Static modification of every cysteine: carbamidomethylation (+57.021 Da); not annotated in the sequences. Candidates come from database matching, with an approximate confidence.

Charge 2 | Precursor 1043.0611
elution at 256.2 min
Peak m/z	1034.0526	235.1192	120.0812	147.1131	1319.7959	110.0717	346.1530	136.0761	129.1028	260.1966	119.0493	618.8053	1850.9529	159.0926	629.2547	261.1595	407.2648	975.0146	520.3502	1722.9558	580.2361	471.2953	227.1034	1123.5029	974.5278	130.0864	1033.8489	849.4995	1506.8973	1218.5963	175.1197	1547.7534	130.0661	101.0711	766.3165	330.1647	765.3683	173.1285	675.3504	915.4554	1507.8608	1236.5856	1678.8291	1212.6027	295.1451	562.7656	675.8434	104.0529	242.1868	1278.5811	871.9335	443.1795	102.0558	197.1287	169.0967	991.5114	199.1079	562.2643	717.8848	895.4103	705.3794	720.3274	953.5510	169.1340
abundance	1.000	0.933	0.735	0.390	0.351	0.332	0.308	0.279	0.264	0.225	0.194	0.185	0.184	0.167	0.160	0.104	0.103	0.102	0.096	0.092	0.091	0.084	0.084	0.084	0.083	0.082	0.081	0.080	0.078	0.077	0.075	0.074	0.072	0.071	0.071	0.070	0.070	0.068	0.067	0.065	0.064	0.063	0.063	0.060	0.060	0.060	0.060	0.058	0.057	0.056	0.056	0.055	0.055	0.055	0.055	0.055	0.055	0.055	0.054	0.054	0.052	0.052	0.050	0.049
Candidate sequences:
  HPESEWPFLIITDLFLK: high
Modifications: none
Elemental formula: C102H149N21O26
Calculated monoisotopic mass: 2084.0983 Da
Precursor error: +4.5 ppm
Share of listed intensity explained: 73%
Protein: Ataxin-10 (ATXN10, Q9UBB4)
Neutral mass: 2084.108 Da
Fragment assignments: {"Imm-E": 102.0558, "Imm-H": 110.0717, "Imm-F": 120.0812, "y1-18": 129.1028, "y1-17": 130.0864, "y1": 147.1131, "Imm-W": 159.0926, "internal PE-28": 199.1079, "internal PE": 227.1034, "b2": 235.1192, "y2-18": 242.1868, "y2": 260.1966, "internal FL": 261.1595, "internal ITD": 330.1647, "b3-18": 346.1530, "y3": 407.2648, "internal PESE": 443.1795, "internal PFLI": 471.2953, "y4": 520.3502, "b9^2+": 562.2643, "b9^2+ 13C": 562.7656, "b5": 580.2361, "b10^2+": 618.8053, "internal PESEW": 629.2547, "b11^2+": 675.3504, "b6": 766.3165, "y7": 849.4995, "y16^2+": 974.5278, "precursor-18^2+": 1034.0526, "b10-18": 1218.5963, "y11": 1319.7959, "b13-18": 1547.7534, "b14": 1678.8291}

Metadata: The biological material was derived from Homo sapiens. The peptides come from proteins digested with trypsin. Ion dissociation was performed by HCD.